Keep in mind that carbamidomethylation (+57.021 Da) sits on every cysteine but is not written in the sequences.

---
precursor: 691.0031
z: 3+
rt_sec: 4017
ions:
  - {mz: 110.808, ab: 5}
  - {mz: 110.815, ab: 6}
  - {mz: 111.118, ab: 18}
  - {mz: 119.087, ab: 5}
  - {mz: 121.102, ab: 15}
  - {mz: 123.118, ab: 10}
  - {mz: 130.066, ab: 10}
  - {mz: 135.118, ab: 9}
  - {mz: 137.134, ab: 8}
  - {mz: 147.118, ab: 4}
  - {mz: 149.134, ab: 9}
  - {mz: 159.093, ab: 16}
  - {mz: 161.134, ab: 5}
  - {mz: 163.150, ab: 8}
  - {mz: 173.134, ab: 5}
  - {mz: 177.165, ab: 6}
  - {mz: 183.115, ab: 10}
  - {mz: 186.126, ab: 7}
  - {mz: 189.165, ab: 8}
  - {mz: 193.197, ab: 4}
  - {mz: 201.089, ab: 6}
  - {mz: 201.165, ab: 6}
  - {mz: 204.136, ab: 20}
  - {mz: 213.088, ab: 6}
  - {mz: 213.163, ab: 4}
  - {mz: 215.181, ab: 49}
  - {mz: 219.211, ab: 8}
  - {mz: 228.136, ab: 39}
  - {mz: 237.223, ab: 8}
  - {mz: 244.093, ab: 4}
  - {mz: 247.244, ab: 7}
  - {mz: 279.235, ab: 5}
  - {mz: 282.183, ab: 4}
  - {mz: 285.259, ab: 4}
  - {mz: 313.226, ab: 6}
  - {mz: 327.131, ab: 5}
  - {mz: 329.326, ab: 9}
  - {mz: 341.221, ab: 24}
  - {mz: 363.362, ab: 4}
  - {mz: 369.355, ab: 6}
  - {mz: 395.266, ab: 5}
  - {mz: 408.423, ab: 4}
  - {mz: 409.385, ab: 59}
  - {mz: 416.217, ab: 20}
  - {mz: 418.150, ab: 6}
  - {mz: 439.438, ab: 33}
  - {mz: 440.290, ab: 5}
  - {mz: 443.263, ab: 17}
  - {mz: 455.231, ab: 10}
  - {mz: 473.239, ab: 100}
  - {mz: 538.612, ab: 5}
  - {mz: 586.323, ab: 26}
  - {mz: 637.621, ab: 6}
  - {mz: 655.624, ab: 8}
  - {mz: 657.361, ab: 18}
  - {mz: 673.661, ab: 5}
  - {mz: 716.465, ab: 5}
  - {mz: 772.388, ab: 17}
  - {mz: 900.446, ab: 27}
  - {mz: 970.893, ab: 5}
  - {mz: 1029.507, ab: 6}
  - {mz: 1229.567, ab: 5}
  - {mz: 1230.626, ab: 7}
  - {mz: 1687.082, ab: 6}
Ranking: {"[+42.0106]-AVLVCAWAEEGADALGPDGK": "good"}
Mods: acetylation on the N-terminus; Elemental formula: C90H139N23O31S; Calculated monoisotopic mass: 2069.9728 Da; Protein's organism: Homo sapiens; Measured neutral mass: 2069.987 Da; Stretches of unproven order: A1-W7, A8-E10, G11-A12, P17-D18, G19-K20
Interpreted peaks: 159.093 [imm. W] | 186.126 [y2-H2O] | 204.136 [y2] | 244.093 [int. GAD] | 327.131 [int. GPDG] | 416.217 [y4] | 455.231 [y5-H2O] | 473.239 [y5] | 586.323 [y6] | 657.361 [y7] | 772.388 [y8] | 900.446 [y10] | 1229.567 [y13]

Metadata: Sample origin: Homo sapiens. Fragmentation: HCD.